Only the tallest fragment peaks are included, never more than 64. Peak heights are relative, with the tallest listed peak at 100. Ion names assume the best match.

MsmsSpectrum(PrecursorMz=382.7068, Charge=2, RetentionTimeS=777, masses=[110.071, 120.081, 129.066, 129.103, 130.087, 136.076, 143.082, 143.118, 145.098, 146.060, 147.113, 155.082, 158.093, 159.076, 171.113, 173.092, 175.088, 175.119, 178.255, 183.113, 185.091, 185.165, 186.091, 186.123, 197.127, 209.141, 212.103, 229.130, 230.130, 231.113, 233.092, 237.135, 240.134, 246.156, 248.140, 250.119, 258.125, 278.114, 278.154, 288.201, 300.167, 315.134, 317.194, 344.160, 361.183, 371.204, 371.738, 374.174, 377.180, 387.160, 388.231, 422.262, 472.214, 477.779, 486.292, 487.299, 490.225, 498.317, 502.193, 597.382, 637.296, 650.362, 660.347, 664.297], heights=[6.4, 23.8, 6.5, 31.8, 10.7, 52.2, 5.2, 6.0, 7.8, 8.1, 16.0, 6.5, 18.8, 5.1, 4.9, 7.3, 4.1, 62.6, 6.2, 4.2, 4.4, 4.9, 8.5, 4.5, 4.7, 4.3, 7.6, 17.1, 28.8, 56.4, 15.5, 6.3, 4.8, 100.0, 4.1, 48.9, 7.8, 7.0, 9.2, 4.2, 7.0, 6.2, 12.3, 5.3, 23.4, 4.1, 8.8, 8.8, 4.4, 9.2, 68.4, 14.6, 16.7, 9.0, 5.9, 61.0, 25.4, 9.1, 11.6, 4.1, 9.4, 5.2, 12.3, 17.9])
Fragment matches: 175.119 = y1+ | 246.156 = y2+ | 317.194 = y3+ | 388.231 = y4+ | 487.299 = y5+ | 650.362 = y6+ | 278.114 = b2+ | 377.180 = b3+ | 158.093 = y1-NH3+ | 229.130 = y2-NH3+ | 300.167 = y3-NH3+ | 371.204 = y4-NH3+ | 250.119 = a2+ | 143.082 = internal AA | 143.118 = internal VA-CO | 171.113 = internal VA | 136.076 = imm(Y)
Potential peptides: {"NYVAAAR": "very strong"}
Mods: none
Bond coverage: 6 of 6
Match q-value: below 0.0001
Measured neutral mass: 763.399 Da

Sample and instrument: Derived from Moorella thermoacetica ATCC 39073. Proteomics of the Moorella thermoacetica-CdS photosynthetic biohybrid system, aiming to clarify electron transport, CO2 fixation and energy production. The proteins had been digested by trypsin. Instrument = Orbitrap Fusion Lumos; fragmentation = HCD.